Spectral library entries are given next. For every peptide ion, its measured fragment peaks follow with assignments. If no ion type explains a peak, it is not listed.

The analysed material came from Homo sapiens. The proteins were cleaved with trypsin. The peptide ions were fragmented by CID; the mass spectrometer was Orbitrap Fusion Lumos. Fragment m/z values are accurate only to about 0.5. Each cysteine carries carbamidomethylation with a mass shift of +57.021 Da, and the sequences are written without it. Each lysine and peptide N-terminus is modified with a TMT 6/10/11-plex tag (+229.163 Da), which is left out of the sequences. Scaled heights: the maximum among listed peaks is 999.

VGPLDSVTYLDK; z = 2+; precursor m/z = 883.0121
301.30 70 a1
329.28 136 b1
376.32 546 y1
386.31 110 b2
491.37 119 y2
568.46 45 a4
596.50 85 b4
604.44 128 y3
711.56 998 b5
767.53 148 y4
768.44 21 y4 iso1
780.52 31 b6-H2O
798.49 102 b6
868.50 250 y5
869.50 38 y5 iso1
874.08 177 p-H2O^2+
897.58 98 b7
967.65 78 y6
980.57 29 b8-H2O
998.65 78 b8
1036.69 44 y7-H2O
1054.69 989 y7
1055.67 64 y7 iso1
1133.75 25 a9
1143.68 43 b9-H2O
1151.70 23 y8-H2O
1161.69 111 b9
1169.69 138 y8
1274.78 135 b10
1282.75 26 y9
1371.77 33 b11-H2O
1379.83 206 y10
1389.79 999 b11
1390.82 94 b11 iso1
1418.78 32 y11-H2O
1436.86 496 y11
1437.69 50 y11 iso1
Posterior probability: 0.99

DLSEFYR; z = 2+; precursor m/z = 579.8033
175.16 101 y1
321.16 154 y2-NH3
345.20 328 b1
458.24 134 b2
468.30 78 y3-NH3
485.28 703 y3
545.36 137 b3
571.00 595 p-H2O^2+
646.39 147 a4
674.41 999 b4
701.34 154 y5
793.45 70 a5
814.48 534 y6
821.53 867 b5
984.55 440 b6
Posterior probability: 0.99

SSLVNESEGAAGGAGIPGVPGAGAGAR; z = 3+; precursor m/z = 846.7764
455.35 30 y11^2+
616.45 17 b4
656.39 313 y8
657.34 30 y8 iso1
721.45 28 b14-H2O^2+
730.48 190 b5
755.44 28 y9
758.99 516 b15^2+
806.63 28 b16-H2O^2+
815.55 999 b16^2+
859.56 22 b6
909.56 872 y11
910.53 69 y11 iso1
942.11 293 b19^2+
1022.62 41 y12
1075.61 16 b8
1079.70 55 y13
1203.71 27 b10
1274.67 24 b11
1331.75 15 b12
1459.83 11 b14
1516.81 24 b15
1629.92 79 b16
Posterior probability: 0.99